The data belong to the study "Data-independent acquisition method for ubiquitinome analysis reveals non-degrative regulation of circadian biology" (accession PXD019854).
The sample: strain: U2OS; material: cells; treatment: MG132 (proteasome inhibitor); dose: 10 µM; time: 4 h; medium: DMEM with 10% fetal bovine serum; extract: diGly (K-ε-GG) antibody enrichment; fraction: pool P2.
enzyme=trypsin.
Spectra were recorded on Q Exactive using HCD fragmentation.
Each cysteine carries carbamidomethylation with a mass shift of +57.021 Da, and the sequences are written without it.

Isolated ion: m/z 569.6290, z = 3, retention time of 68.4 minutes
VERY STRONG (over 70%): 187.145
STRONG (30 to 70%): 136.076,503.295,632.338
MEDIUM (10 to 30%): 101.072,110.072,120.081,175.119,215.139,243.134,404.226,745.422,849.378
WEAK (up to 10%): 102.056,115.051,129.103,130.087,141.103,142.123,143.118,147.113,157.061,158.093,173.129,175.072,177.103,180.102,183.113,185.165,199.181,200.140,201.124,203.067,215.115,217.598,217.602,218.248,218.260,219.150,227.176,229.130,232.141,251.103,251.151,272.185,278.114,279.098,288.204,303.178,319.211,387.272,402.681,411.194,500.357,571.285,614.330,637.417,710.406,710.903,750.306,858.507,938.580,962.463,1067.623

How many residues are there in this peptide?
A total of 14 residues.

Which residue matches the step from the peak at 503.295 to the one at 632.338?
The gap comes to 129.043. The residue that fits is glutamate (E), residue mass 129.043.

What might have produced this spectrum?
YDK[GG]NDVILEVTAGR - near certain

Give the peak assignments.
immonium E	102.056
immonium Y	136.076
y1-17	158.093
y1	175.119
y2-17	215.115
y2	232.141
a2	251.103
b2	279.098
y3	303.178
y4	404.226
y5	503.295
K[GG]NDV internal	571.285
y6-18	614.330
y6	632.338
y7	745.422
b5	750.306
b6	849.378
y8	858.507
b7	962.463

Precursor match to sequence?
Error +1.0 ppm vs. calculated m/z 569.6284.